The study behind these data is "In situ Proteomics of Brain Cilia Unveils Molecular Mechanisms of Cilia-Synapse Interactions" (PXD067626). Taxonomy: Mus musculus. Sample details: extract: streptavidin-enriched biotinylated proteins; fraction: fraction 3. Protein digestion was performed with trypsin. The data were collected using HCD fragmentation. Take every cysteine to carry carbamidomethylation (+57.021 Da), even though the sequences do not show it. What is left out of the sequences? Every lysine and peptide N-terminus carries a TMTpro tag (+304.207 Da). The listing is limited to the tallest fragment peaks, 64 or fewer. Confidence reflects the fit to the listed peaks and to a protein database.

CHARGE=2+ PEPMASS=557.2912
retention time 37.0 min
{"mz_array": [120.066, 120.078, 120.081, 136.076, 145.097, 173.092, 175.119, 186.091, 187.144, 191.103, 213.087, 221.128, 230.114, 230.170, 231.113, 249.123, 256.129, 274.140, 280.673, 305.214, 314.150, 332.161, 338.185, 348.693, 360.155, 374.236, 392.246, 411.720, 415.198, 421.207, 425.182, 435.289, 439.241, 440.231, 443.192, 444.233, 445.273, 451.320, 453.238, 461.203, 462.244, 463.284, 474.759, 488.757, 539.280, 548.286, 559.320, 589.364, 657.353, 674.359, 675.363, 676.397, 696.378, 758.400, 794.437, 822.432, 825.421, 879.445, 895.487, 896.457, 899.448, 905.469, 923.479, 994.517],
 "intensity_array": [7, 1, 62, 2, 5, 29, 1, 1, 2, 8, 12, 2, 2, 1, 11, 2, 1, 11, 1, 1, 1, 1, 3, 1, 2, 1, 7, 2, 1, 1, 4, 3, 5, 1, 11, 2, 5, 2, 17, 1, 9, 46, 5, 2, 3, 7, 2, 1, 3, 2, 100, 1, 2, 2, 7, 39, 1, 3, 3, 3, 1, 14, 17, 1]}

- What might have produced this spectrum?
  SAPDFTAT
ID confidence: 0.99

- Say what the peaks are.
  y1 at 120.066, Imm-F at 120.081, y2-H2O at 173.092, y2 at 191.103, internal-PD at 213.087, internal-FT-CO at 221.128, internal-FT-H2O at 231.113, internal-FT at 249.123, y3-H2O at 274.140, cleaved tag at 305.214, internal-PDF at 360.155, b1 at 392.246, y4-H2O at 421.207, a2 at 435.289, b2-H2O at 445.273, internal-PDFT at 461.203, b2 at 463.284, precursor-H2O^2 at 548.286, b4-H2O at 657.353, b4 at 675.363, a5 at 794.437, b5 at 822.432, a6 at 895.487, b6-H2O at 905.469, b6 at 923.479, b7 at 994.517

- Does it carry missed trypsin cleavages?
  Zero missed sites.

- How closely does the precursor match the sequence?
  The m/z calculates to 557.2910, so the error is +0.4 ppm.

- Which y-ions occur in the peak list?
  y1 and y2.